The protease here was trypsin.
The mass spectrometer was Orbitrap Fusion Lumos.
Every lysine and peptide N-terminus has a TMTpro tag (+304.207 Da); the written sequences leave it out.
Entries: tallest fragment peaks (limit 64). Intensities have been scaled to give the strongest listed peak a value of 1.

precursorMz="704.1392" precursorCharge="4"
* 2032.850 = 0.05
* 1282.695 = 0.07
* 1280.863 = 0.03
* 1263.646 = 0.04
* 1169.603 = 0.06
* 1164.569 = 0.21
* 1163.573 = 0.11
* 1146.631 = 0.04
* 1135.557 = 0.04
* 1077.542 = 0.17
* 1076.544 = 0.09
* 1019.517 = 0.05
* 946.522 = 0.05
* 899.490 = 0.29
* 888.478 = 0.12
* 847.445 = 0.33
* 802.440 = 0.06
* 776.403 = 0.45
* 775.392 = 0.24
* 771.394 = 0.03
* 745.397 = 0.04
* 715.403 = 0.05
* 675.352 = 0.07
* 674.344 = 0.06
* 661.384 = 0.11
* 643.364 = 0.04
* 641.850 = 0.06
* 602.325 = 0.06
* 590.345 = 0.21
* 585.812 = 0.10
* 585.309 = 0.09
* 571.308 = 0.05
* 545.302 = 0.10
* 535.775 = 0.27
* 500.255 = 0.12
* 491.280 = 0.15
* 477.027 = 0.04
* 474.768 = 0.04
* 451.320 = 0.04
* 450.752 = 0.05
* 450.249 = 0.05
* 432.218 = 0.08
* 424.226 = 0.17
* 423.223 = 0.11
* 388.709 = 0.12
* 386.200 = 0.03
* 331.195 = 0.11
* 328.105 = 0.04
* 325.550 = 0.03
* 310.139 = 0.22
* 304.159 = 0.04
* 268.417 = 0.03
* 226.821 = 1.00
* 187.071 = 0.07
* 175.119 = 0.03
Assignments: 175.119 = y1 | 602.325 = y5 | 715.403 = y6 | 802.440 = y7 | 899.490 = y8 | 450.249 = y8++ | 771.394 = b4 | 386.200 = b4++ | 500.255 = b6++ | 535.775 = b7++ | 1169.603 = b8 | 585.309 = b8++ | 1282.695 = b9 | 641.850 = b9++ | 310.139 = internal PPD | 423.223 = internal LPPD | 450.752 = y8++ M+1 | 585.812 = b8++ M+1
Sequence: DDHVLDAVLPPDIPIPSIAEVQR - 90%
Modifications: only the fixed ones
Monoisotopic mass: 2812.5295 Da
Mass error: -0.7 ppm
Intensity explained: 28%
Bonds covered: 10 of 22
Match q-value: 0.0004
Order not fixed by the main ion series: D1-V4, L5-D6, P10-I15, A19-Q22
Probably co-isolated: GEVADAVSGMLTELQER (3+, m/z 703.70): 304.159 = y2 | 432.218 = y3 | 491.280 = b2 | 545.302 = y4 | 590.345 = b3 | 661.384 = b4 | 674.344 = y5 | 775.392 = y6 | 776.403 = b5 | 847.445 = b6 | 888.478 = y7 | 1019.517 = y8 | 1076.544 = y9 | 1163.573 = y10